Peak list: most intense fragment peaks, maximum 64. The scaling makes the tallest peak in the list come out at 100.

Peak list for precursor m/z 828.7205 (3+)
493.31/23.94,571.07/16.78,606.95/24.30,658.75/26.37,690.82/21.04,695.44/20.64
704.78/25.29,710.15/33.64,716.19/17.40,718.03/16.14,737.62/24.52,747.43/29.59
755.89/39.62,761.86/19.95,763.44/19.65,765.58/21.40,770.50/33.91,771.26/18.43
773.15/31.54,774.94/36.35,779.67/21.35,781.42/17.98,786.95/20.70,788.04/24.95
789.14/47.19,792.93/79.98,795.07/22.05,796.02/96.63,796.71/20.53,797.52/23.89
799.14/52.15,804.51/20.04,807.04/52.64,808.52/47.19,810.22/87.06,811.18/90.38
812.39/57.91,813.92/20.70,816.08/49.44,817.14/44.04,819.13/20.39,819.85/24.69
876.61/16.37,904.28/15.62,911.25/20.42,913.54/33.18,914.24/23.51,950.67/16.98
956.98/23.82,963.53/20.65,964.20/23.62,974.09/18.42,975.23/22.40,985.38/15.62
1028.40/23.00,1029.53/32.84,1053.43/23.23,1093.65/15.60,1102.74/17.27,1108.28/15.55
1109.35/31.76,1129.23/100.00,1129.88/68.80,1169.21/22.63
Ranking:
#1 ILAQMTGTEYM[Oxidation]QDPDEEALRR at M+1 (0.75)
#2 ILAQMTGTEYM[Oxidation]Q[Deamidated]DPDEEALRR (0.05)
#3 ILAQ[Deamidated]MTGTEYM[Oxidation]QDPDEEALRR (0.05)
Precursor neutral mass: 2483.140 Da (M+1 peak)
Fragment assignments, taking the likeliest candidate: y(6) 773.15; y(8) 985.38; y(15)(2+) 913.54; y(17)(2+) 1029.53; y(18)(2+) 1093.65; y(19)(2+) 1129.23; b(8) 816.08; b(10) 1108.28; b(14)-18(2+) 789.14

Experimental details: The proteins underwent trypsin digestion. The spectra were recorded with CID fragmentation. Fragment tolerance: 0.5 m/z.